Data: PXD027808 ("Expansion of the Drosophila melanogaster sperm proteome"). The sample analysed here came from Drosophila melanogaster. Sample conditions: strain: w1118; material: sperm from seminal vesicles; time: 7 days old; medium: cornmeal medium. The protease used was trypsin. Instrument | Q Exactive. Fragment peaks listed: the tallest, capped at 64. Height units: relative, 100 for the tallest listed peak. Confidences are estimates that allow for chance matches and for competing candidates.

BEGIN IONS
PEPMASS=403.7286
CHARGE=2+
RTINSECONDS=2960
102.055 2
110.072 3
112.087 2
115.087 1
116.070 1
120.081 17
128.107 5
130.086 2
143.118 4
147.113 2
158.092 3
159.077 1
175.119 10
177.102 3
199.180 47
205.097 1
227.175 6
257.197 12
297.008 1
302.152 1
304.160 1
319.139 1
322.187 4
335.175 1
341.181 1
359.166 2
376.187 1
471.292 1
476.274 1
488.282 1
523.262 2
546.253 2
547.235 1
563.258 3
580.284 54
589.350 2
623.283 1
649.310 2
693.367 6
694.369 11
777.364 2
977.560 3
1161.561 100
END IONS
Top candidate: LIGFNSR (confidence 99%)
Elemental formula: C36H59N11O10; Calculated mass: 805.4446 Da; Share of listed intensity explained: 48%; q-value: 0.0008
What each peak is: 112.087: immonium R-NH3, 120.081: immonium F, 158.092: y1-NH3, 175.119: y1, 177.102: internal GF-CO, 199.180: a2, 205.097: internal GF, 227.175: b2, 319.139: internal GFN, 359.166: y3-NH3, 523.262: y4, 563.258: y5-NH3, 580.284: y5, 693.367: y6